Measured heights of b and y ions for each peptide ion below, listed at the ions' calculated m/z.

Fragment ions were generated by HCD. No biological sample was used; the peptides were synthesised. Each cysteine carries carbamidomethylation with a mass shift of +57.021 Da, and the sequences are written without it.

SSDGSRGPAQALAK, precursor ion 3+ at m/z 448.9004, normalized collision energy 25
Masse 147.1128 Int. 3 <y1>; Masse 175.0713 Int. 16 <b2>; Masse 218.1499 Int. 4 <y2>; Masse 265.6685 Int. 1 <y5^2+>; Masse 290.0983 Int. 1 <b3>; Masse 295.6301 Int. 1 <b6^2+>; Masse 324.1408 Int. 1 <b7^2+>; Masse 331.2340 Int. 1 <y3>; Masse 347.1198 Int. 1 <b4>; Masse 349.7134 Int. 1 <y7^2+>;
Masse 372.6672 Int. 1 <b8^2+>; Masse 378.2242 Int. 1 <y8^2+>; Masse 402.2711 Int. 2 <y4>; Masse 408.1858 Int. 1 <b9^2+>; Masse 456.2747 Int. 1 <y9^2+>; Masse 472.2150 Int. 1 <b10^2+>; Masse 499.7907 Int. 3 <y10^2+>; Masse 507.7336 Int. 1 <b11^2+>; Masse 528.3015 Int. 40 <y11^2+>; Masse 530.3297 Int. 1 <y5>;
Masse 564.2756 Int. 1 <b12^2+>; Masse 585.8149 Int. 100 <y12^2+>; Masse 590.2529 Int. 1 <b6>; Masse 599.7942 Int. 1 <b13^2+>; Masse 601.3668 Int. 1 <y6>; Masse 629.3309 Int. 32 <y13^2+>; Masse 647.2744 Int. 1 <b7>; Masse 698.4196 Int. 1 <y7>; Masse 755.4410 Int. 1 <y8>; Masse 815.3642 Int. 1 <b9>;
Masse 1014.4599 Int. 1 <b11>

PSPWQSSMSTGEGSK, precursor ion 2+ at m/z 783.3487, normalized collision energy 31
Masse 147.1128 Int. 7 <y1>; Masse 185.0921 Int. 19 <b2>; Masse 234.1448 Int. 6 <y2>; Masse 282.1448 Int. 3 <b3>; Masse 291.1663 Int. 22 <y3>; Masse 420.2089 Int. 4 <y4>; Masse 468.2242 Int. 6 <b4>; Masse 477.2303 Int. 17 <y5>; Masse 578.2780 Int. 14 <y6>; Masse 596.2827 Int. 6 <b5>;
Masse 642.7799 Int. 6 <y12^2+>; Masse 665.3101 Int. 27 <y7>; Masse 691.3063 Int. 100 <y13^2+>; Masse 734.8223 Int. 22 <y14^2+>; Masse 796.3505 Int. 18 <y8>; Masse 883.3826 Int. 30 <y9>; Masse 970.4146 Int. 88 <y10>; Masse 1098.4731 Int. 58 <y11>; Masse 1284.5525 Int. 23 <y12>; Masse 1381.6052 Int. 16 <y13>;
Masse 1468.6373 Int. 4 <y14>

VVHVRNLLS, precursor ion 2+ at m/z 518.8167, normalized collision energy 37
Masse 106.0499 Int. 8 <y1>; Masse 110.0706 Int. 47 <Imm-H>; Masse 199.1441 Int. 12 <b2>; Masse 219.1339 Int. 7 <y2>; Masse 296.1899 Int. 5 <b5^2+>; Masse 336.2030 Int. 31 <b3>; Masse 351.2189 Int. 2 <y6^2+>; Masse 409.7534 Int. 28 <b7^2+>; Masse 419.7483 Int. 53 <y7^2+>; Masse 435.2714 Int. 2 <b4>;
Masse 591.3726 Int. 4 <b5>; Masse 602.3621 Int. 33 <y5>; Masse 701.4304 Int. 70 <y6>; Masse 705.4155 Int. 37 <b6>; Masse 818.4995 Int. 24 <b7>; Masse 838.4894 Int. 100 <y7>; Masse 931.5836 Int. 2 <b8>; Masse 937.5578 Int. 10 <y8>

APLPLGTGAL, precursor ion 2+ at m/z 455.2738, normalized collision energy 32
Masse 132.1019 Int. 100 <y1>; Masse 169.0972 Int. 21 <b2>; Masse 203.1390 Int. 17 <y2>; Masse 282.1812 Int. 13 <b3>; Masse 492.3181 Int. 10 <b5>; Masse 549.3395 Int. 4 <b6>; Masse 628.3665 Int. 5 <y7>; Masse 707.4086 Int. 20 <b8>; Masse 778.4457 Int. 13 <b9>

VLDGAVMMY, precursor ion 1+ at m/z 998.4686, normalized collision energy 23
Masse 182.0812 Int. 1 <y1>; Masse 213.1598 Int. 1 <b2>; Masse 313.1216 Int. 9 <y2>; Masse 328.1867 Int. 4 <b3>; Masse 385.2082 Int. 1 <b4>; Masse 444.1621 Int. 9 <y3>; Masse 456.2453 Int. 51 <b5>; Masse 543.2305 Int. 13 <y4>; Masse 555.3137 Int. 95 <b6>; Masse 614.2676 Int. 1 <y5>;
Masse 671.2891 Int. 3 <y6>; Masse 686.3542 Int. 100 <b7>; Masse 786.3161 Int. 6 <y7>; Masse 817.3947 Int. 71 <b8>; Masse 899.4001 Int. 1 <y8>

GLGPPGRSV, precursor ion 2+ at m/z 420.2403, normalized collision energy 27
Masse 118.0863 Int. 1 <y1>; Masse 171.1128 Int. 14 <b2>; Masse 205.1183 Int. 1 <y2>; Masse 228.1343 Int. 7 <b3>; Masse 258.1505 Int. 5 <y5^2+>; Masse 306.6768 Int. 57 <y6^2+>; Masse 325.1870 Int. 2 <b4>; Masse 335.1876 Int. 23 <y7^2+>; Masse 361.2194 Int. 1 <y3>; Masse 361.7008 Int. 3 <b8^2+>;
Masse 391.7296 Int. 1 <y8^2+>; Masse 418.2408 Int. 7 <y4>; Masse 422.2398 Int. 1 <b5>; Masse 515.2936 Int. 100 <y5>; Masse 612.3464 Int. 21 <y6>; Masse 635.3624 Int. 1 <b7>; Masse 669.3679 Int. 54 <y7>; Masse 722.3944 Int. 1 <b8>

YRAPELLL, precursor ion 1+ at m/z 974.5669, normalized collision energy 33
Masse 320.1717 Int. 100 <b2>; Masse 391.2088 Int. 68 <b3>; Masse 584.3654 Int. 64 <y5>; Masse 617.3042 Int. 95 <b5>; Masse 655.4025 Int. 35 <y6>; Masse 730.3882 Int. 40 <b6>; Masse 843.4723 Int. 70 <b7>

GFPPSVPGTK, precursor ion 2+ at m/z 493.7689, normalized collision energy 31
Masse 147.1128 Int. 11 <y1>; Masse 205.0972 Int. 3 <b2>; Masse 248.1605 Int. 1 <y2>; Masse 343.1976 Int. 21 <y7^2+>; Masse 391.7240 Int. 100 <y8^2+>; Masse 402.2347 Int. 18 <y4>; Masse 501.3031 Int. 1 <y5>; Masse 588.3351 Int. 4 <y6>; Masse 685.3879 Int. 37 <y7>; Masse 782.4407 Int. 17 <y8>

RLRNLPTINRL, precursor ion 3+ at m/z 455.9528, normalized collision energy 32
Masse 132.1019 Int. 19 <y1>; Masse 213.6504 Int. 18 <b3^2+>; Masse 270.6719 Int. 43 <b4^2+>; Masse 288.2030 Int. 4 <y2>; Masse 327.2139 Int. 11 <b5^2+>; Masse 357.2189 Int. 31 <y6^2+>; Masse 402.2459 Int. 14 <y3>; Masse 426.2641 Int. 27 <b7^2+>; Masse 482.8062 Int. 18 <b8^2+>; Masse 515.3300 Int. 24 <y4>;
Masse 539.8276 Int. 30 <b9^2+>; Masse 540.3365 Int. 16 <b4>; Masse 548.8329 Int. 27 <y9^2+>; Masse 605.3749 Int. 9 <y10^2+>; Masse 616.3777 Int. 38 <y5>; Masse 713.4304 Int. 100 <y6>; Masse 826.5145 Int. 15 <y7>; Masse 940.5574 Int. 6 <y8>

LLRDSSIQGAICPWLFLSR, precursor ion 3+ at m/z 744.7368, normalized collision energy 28
Masse 175.1190 Int. 10 <y1>; Masse 375.2350 Int. 8 <y3>; Masse 459.7634 Int. 18 <y7^2+>; Masse 485.7694 Int. 12 <b9^2+>; Masse 521.2880 Int. 26 <b10^2+>; Masse 522.3035 Int. 14 <y4>; Masse 539.7787 Int. 24 <y8^2+>; Masse 672.3675 Int. 12 <b6>; Masse 785.4516 Int. 17 <b7>; Masse 799.4114 Int. 9 <b14^2+>;
Masse 821.4669 Int. 11 <y6>; Masse 918.5196 Int. 100 <y7>; Masse 970.5316 Int. 12 <b9>; Masse 1041.5687 Int. 47 <b10>; Masse 1078.5503 Int. 66 <y8>; Masse 1154.6528 Int. 25 <b11>; Masse 1191.6343 Int. 20 <y9>; Masse 1319.6929 Int. 14 <y11>